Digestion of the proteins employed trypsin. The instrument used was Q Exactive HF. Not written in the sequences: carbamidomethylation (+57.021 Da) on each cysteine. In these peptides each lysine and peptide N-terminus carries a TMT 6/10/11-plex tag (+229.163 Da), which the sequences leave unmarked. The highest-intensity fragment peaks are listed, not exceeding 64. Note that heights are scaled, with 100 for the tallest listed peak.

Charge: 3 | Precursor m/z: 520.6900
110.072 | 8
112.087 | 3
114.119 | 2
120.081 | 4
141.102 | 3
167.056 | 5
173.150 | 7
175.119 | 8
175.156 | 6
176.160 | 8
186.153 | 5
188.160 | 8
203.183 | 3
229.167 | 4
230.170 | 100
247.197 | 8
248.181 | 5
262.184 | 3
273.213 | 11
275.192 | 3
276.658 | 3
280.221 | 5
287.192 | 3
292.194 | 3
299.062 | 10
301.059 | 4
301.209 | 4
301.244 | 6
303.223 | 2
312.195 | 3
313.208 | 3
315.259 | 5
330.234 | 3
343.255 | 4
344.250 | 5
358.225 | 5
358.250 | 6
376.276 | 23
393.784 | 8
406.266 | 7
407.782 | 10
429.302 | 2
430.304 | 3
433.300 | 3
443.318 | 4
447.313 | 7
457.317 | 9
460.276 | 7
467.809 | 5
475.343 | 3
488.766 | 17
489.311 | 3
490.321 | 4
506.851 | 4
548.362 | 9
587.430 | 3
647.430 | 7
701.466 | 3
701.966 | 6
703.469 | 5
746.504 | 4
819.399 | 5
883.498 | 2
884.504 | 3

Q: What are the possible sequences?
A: QKVVVTAK
Estimated confidence: 0.99

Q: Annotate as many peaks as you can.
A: 376.276 y(1), 447.313 y(2), 548.362 y(3), 647.430 y(4), 746.504 y(5), 358.250 b(2)^2, 407.782 b(3)^2, 457.317 b(4)^2, 506.851 b(5)^2, 429.302 y(2)-18, 330.234 a(1), 230.170 whole tag

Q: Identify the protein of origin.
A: Citramalyl-CoA lyase, mitochondrial (Clybl, Q8R4N0), residues 225 to 232; the same sequence is also encoded elsewhere (other genes: 1).